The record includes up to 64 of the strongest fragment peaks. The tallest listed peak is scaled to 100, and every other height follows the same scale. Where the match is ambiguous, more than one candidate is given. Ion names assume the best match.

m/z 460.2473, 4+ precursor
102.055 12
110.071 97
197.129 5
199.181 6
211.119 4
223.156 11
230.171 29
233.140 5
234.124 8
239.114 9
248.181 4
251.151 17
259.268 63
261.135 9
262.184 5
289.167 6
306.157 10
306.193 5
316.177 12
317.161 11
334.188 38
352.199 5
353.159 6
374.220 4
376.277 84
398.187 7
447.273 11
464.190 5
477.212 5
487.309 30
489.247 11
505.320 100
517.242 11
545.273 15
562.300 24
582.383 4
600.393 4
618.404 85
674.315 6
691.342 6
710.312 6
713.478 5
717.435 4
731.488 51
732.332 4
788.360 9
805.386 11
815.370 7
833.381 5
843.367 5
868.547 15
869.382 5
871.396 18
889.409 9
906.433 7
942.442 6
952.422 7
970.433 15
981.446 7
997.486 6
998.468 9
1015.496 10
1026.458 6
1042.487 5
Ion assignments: 376.277 = y1 +K(tmt), 505.320 = y2 +E, 618.404 = y3 +I, 731.488 = y4 +L, 868.547 = y5 +H, 398.187 = b3 +M(ox)LH, 869.382 = b7, 970.433 = b8 +T, 487.309 = y2-H2O, 600.393 = y3-H2O, 713.478 = y4-H2O, 197.129 = b2-CH4SO, 334.188 = b3-CH4SO, 447.273 = b4-CH4SO, 562.300 = b5-CH4SO, 691.342 = b6-CH4SO, 805.386 = b7-CH4SO, 906.433 = b8-CH4SO, 952.422 = b8-H2O, 942.442 = a8, 211.119 = int TH-CO, 223.156 = int LH-CO, 239.114 = int TH, 251.151 = int LH, 352.199 = int THL, 353.159 = int NTH, 102.055 = E immonium, 110.071 = H immonium, 230.171 = intact tag
Likeliest peptide: M(ox)LHLDENTHLIEK(tmt)
Certainty: 0.50
Other contenders: M(ox)IHLDENTHLIEK(tmt) (prob. 0.50)
I/L variants: identical fragment masses.
Measured neutral mass: 1836.960 Da

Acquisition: Biological source: Bacillus subtilis PY79. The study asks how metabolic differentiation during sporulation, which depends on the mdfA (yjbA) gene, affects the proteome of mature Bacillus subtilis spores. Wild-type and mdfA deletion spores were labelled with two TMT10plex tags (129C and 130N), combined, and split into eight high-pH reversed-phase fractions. Conditions of this sample: strain: PY79; material: mature spores; extract: high pH reversed-phase peptide fraction; fraction: 2. Enzyme: trypsin. Acquisition instrument: Orbitrap Fusion.